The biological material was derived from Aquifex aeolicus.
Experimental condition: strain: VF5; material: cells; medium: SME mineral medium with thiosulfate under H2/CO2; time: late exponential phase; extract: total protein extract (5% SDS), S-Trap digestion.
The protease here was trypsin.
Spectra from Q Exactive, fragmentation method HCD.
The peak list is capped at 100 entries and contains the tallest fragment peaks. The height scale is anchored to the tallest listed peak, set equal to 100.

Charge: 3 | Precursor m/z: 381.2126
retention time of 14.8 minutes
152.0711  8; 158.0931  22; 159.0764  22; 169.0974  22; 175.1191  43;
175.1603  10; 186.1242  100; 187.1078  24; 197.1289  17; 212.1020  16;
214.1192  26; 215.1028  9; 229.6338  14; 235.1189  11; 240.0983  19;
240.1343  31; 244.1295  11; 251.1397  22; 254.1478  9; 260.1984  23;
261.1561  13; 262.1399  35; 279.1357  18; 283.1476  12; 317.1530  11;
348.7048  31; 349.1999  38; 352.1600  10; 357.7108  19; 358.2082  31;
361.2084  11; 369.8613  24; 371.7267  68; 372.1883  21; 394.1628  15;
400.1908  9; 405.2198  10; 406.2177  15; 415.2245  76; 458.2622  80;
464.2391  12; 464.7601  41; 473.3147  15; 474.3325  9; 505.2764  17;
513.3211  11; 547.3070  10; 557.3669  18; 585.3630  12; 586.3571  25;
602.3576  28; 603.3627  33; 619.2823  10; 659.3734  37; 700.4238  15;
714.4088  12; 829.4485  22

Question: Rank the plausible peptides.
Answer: NVVDQKPVDK (very strong)

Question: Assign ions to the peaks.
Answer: 262.1399 y2+; 361.2084 y3+; 458.2622 y4+; 229.6338 y4++; 586.3571 y5+; 714.4088 y6+; 357.7108 y6++; 829.4485 y7+; 415.2245 y7++; 464.7601 y8++; 214.1192 b2+; 244.1295 y2-H2O+; 348.7048 y6-H2O++; 349.1999 y6-NH3++; 406.2177 y7-H2O++; 186.1242 a2+; 187.1078 internal-VD-CO; 197.1289 internal-PV; 215.1028 internal-VD; 372.1883 internal-DQK

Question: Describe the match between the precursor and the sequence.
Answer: Calc. m/z 381.2119, error +1.8 ppm.

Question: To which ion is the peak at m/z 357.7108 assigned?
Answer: m/z 357.7108 corresponds to y6++, i.e. the last 6 residues (QKPVDK), charge 2+.

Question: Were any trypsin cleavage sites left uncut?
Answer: The peptide contains none.

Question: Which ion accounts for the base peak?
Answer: m/z 186.1242 is a2+: the first 2 residues (NV), charge 1+, minus CO.